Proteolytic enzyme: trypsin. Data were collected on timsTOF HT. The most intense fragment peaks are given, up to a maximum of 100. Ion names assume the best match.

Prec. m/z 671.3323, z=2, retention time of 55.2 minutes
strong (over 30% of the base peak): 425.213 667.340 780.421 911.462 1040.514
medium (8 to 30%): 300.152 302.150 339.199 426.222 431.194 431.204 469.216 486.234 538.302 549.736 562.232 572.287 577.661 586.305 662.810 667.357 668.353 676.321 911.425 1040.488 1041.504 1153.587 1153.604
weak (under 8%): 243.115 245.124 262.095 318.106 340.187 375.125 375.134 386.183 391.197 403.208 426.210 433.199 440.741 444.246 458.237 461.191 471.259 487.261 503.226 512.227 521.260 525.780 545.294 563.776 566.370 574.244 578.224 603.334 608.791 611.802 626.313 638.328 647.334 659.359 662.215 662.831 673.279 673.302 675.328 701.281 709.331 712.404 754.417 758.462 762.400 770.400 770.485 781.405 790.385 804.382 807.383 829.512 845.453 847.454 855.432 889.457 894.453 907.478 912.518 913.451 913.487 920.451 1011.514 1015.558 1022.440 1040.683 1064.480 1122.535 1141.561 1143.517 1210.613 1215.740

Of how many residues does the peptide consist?
Residue count: 11.

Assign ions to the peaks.
425.213 → y3 +YSR
538.302 → y4 +I
667.340 → y5 +E
780.421 → y6 +L
911.462 → y7 +M
1040.514 → y8 +E
1153.587 → y9 +L
1210.613 → y10 +G
302.150 → b3 +MGL
431.194 → b4 +E
562.232 → b5 +M
675.328 → b6 +L
245.124 → y2-NH3
762.400 → y6-H2O
662.810 → precursor-NH3++
300.152 → int(GLE)
487.261 → int(LEML)

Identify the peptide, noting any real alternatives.
MGLEMLEIYSR - 0.99

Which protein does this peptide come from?
Aminopeptidase (NEF87_002582, A0ABY6HVA7), residues 810 to 820.

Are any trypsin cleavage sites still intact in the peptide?
None were missed.

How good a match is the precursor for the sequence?
Theory gives m/z 671.3307; the error is then +2.4 ppm.